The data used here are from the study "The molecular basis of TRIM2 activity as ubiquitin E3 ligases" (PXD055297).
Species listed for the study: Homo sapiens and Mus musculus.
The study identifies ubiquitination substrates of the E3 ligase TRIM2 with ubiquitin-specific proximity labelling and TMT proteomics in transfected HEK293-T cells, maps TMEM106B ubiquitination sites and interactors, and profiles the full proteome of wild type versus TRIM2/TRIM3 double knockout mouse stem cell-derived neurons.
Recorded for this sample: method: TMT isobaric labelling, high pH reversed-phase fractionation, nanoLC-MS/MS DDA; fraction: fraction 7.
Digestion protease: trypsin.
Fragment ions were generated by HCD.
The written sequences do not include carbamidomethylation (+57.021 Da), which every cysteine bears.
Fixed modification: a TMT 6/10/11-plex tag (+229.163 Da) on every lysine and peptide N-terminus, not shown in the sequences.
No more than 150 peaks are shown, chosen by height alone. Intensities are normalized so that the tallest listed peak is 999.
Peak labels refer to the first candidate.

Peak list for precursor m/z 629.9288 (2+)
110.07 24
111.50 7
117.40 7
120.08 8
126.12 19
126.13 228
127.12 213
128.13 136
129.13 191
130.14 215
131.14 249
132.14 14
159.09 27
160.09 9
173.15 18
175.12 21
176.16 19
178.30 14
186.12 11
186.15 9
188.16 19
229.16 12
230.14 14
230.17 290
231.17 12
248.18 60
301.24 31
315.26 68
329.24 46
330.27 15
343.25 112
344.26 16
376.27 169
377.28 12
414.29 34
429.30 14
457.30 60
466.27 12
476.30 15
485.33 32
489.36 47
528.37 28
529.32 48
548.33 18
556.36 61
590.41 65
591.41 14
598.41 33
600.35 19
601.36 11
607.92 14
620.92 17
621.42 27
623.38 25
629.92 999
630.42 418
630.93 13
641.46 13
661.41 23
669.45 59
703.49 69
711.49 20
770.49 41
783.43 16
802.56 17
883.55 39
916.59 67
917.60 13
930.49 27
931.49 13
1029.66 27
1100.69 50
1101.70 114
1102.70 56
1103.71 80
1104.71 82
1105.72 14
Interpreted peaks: 376.27 y1, 489.36 y2, 590.41 y3, 703.49 y4, 802.56 y5, 343.25 b1, 457.30 b2, 556.36 b3, 669.45 b4, 770.49 b5, 315.26 a1, 429.30 a2, 528.37 a3, 620.92 precursor-18^2+, 629.92 precursor^2+, 230.17 cleaved tag, 126.12 reporter, 126.13 reporter, 127.12 reporter, 128.13 reporter, 129.13 reporter, 130.14 reporter, 131.14 reporter, 132.14 reporter 13C, 231.17 cleaved tag 13C, 344.26 b1 13C, 377.28 y1 13C, 591.41 y3 13C, 630.42 precursor^2+ 13C, 630.93 precursor^2+ 13C2
Suggested sequence: LNVLTLK (confidence 0.99)
Mods: only the fixed ones | Monoisotopic mass: 1257.8426 Da | Intensity explained: 75% | Backbone bonds with an ion: 6 of 6 | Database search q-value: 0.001 | Order not shown by the fragments: none